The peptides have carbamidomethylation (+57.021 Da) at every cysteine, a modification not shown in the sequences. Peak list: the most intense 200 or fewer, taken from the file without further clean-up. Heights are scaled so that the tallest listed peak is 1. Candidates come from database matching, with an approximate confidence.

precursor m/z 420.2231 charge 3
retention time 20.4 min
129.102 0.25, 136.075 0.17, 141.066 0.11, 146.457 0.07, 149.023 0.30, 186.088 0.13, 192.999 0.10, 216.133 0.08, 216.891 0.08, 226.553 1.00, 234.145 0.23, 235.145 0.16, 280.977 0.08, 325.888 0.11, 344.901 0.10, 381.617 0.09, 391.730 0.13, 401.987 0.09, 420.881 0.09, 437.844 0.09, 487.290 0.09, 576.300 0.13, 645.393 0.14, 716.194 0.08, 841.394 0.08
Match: ANAYGHGAVALSK (highly likely)
Chemical formula: C55H87N17O17; Monoisotopic mass: 1257.6466 Da; Share of listed intensity explained: 31%; Bond coverage: 5 of 12; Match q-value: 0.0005; Source protein: Alanine racemase (SAMN02745226_01068, A0A1M7SLW4); Position in protein: 37-49; Protein's organism: Fervidobacterium gondwanense; Measured neutral mass: 1257.647 Da; Order not fixed by the main ion series: A1-N2, A3-G5, G7-V9, A10-L11, S12-K13
Peak annotations: 129.102 (y1-H2O), 136.075 (Y immonium), 186.088 (b2), 216.133 (y2-H2O), 234.145 (y2), 391.730 (y8++), 645.393 (y7), 841.394 (b9)

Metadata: In terms of species, the sample is from Fervidobacterium gondwanense DSM 13020. The study asks which enzymes thermophilic Fervidobacterium strains use to degrade feather keratin, comparing cells grown on chicken feather or glucose as sole carbon source. This dataset covers the non-keratinolytic strain F. gondwanense DSM 13020, used as a negative control, with both cellular proteome and exoproteome analysed by label-free shotgun proteomics. Sample conditions: strain: DSM 13020; genome: CP126501. The proteins had been digested by trypsin. The instrument used was Orbitrap Exploris 480.